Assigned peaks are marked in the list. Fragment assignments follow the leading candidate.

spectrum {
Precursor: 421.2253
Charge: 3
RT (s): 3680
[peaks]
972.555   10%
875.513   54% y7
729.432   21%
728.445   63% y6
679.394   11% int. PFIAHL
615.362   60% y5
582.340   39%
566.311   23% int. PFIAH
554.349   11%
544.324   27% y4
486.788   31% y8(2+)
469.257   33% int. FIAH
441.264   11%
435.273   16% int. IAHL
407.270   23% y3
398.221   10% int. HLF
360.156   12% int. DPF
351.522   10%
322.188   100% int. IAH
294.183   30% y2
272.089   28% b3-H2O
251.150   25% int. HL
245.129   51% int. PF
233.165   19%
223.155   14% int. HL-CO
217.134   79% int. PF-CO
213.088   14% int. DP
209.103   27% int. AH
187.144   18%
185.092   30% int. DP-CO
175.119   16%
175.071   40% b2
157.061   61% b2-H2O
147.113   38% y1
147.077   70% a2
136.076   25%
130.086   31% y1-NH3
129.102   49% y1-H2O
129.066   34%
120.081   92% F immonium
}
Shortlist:
1. SSDPFIAHLFK [secure, 99%]
Precursor error: +3.0 ppm
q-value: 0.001
Observed mass: 1260.654 Da

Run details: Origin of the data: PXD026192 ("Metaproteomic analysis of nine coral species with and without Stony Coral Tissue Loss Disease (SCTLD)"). Recorded for this sample: organism: Pseudodiploria clivosa; material: coral nubbin (tissue with skeleton). The protease here was trypsin. Measurements were performed with Orbitrap Fusion Lumos as the instrument.